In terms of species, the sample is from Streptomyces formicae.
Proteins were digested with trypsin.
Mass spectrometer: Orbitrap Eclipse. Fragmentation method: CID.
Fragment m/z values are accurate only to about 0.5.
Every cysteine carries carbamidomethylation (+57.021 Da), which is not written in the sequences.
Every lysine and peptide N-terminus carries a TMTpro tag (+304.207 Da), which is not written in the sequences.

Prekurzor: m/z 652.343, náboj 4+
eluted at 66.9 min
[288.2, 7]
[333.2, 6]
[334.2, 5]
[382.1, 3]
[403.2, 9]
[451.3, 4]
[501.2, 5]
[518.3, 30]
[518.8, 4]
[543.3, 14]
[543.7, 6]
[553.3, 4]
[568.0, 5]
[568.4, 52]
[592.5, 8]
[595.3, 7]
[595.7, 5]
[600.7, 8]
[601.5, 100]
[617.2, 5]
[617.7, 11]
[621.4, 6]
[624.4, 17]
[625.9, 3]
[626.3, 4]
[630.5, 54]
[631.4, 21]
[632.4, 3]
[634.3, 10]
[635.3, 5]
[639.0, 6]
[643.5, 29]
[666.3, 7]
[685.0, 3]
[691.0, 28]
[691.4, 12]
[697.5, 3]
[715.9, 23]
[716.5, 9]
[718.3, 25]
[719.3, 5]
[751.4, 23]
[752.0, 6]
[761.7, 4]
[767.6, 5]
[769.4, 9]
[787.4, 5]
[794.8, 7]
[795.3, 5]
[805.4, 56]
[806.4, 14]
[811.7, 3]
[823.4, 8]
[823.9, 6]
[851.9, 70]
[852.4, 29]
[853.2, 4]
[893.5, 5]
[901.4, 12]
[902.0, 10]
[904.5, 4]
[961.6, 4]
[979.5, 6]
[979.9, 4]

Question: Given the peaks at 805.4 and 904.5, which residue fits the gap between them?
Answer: They sit 99.1 apart, and that matches valine (V) (residue mass 99.1).

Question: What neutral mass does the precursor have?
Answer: From (m/z − 1.00728) × 4 we get 2605.343 Da.

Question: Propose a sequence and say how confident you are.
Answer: GVCAATDRPVVASGGVSSLDDLR (very high)

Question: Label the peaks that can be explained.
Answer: {"y2": 288.2, "y3": 403.2, "y4": 518.3, "y5": 631.4, "y6": 718.3, "y7": 805.4, "y8": 904.5, "y11++": 553.3, "y16+++": 543.3, "b3": 621.4, "b7": 979.5, "b8++": 568.4, "b11++": 715.9, "b12++": 751.4, "b14++": 823.4, "b15++": 851.9, "b16++": 901.4, "y4-NH3": 501.2, "y7-H2O": 787.4, "y5 isotope": 632.4, "y6 isotope": 719.3, "y7 isotope": 806.4}

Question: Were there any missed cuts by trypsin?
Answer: No, none.

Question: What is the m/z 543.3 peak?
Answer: The m/z 543.3 peak is y16+++, meaning the last 16 residues (RPVVASGGVSSLDDLR), charge 3+.